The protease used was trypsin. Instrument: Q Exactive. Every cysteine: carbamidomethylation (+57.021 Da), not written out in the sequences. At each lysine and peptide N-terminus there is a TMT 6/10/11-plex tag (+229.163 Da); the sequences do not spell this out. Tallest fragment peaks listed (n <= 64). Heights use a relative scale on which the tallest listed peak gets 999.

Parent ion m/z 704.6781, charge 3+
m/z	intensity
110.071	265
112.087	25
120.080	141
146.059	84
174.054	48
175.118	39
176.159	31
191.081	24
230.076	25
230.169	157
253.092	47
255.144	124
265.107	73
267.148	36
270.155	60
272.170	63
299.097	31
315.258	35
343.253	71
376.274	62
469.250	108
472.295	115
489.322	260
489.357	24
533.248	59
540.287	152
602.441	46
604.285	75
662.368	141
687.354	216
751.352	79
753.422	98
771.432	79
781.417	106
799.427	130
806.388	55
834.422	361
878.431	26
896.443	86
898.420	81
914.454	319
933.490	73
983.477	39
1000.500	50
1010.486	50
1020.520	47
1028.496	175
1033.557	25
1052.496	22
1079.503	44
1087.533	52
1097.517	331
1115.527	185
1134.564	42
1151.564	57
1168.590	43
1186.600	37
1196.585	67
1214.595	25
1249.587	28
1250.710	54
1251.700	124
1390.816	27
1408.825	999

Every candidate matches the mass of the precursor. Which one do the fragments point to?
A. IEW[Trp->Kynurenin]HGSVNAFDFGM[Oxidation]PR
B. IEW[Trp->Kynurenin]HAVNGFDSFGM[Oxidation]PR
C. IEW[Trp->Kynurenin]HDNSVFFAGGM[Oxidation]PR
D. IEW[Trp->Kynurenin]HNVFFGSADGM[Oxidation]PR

Answer: C

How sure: strong
Identified fragments: immonium H (110.07) | immonium R-NH3 (112.09) | immonium F (120.08) | y1 (175.12) | int. DN (230.08) | cleaved tag (230.17) | int. HD (253.09) | y2-NH3 (255.14) | y2 (272.17) | a1 (315.26) | b1 (343.25) | y5-CH4SO (469.25) | b2 (472.30) | y5 (533.25) | y6-CH4SO (540.29) | y6 (604.29) | b3 (662.37) | y7-CH4SO (687.35) | y7 (751.35) | a4 (771.43) | b4-H2O (781.42) | b4 (799.43) | y8-CH4SO (834.42) | b5-H2O (896.44) | y8 (898.42) | b5 (914.45) | y9-CH4SO (933.49) | a6 (1000.50) | b6-H2O (1010.49) | y10-CH4SO (1020.52) | b6 (1028.50) | a7 (1087.53) | b7-H2O (1097.52) | b7 (1115.53) | y11-CH4SO (1134.56) | a8 (1186.60) | b8-H2O (1196.59) | b8 (1214.60) | y12-CH4SO (1249.59)